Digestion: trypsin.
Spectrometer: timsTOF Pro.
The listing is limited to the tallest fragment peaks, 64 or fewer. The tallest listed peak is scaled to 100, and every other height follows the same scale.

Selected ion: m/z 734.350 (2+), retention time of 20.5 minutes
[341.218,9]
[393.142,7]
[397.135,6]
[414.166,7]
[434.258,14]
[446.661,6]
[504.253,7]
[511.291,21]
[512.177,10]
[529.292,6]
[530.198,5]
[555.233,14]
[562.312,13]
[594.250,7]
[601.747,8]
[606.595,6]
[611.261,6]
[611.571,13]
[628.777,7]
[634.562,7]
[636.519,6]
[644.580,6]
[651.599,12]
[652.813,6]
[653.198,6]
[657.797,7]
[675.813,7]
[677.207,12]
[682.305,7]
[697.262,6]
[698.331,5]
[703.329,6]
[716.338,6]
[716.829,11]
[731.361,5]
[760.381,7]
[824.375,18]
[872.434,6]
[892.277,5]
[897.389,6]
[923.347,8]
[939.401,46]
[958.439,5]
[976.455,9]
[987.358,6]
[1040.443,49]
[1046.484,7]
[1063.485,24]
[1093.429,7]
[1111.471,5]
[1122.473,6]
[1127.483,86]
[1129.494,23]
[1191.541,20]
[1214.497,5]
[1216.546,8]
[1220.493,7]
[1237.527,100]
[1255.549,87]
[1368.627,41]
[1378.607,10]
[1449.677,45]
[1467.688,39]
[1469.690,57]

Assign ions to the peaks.
y4 434.258
y5 562.312
y7 824.375
y8 939.401
y9 1040.443
y10 1127.483
y11 1255.549
y12 1368.627
b3 341.218
b5 529.292
y7-CH4SO 760.381
y9-CH4SO 976.455
y10-CH4SO 1063.485
y10-H2O^2+ 555.233
y11-CH4SO 1191.541
y11-H2O 1237.527
y12-H2O^2+ 675.813
b5-H2O 511.291
b11-H2O 1216.546
parent 1467.688

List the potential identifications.
VLQSTDDM(+15.99)QSLSK, probability 0.99

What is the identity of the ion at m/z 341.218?
That peak, m/z 341.218, is b3: the first 3 residues (VLQ), charge 1+.

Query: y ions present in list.
y4, y5, y7, y8, y9, y10, y11 and y12.

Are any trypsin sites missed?
None.

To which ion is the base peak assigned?
What appears at m/z 1237.527 is y11-H2O, namely the last 11 residues (QSTDDMQSLSK), charge 1+ after loss of water.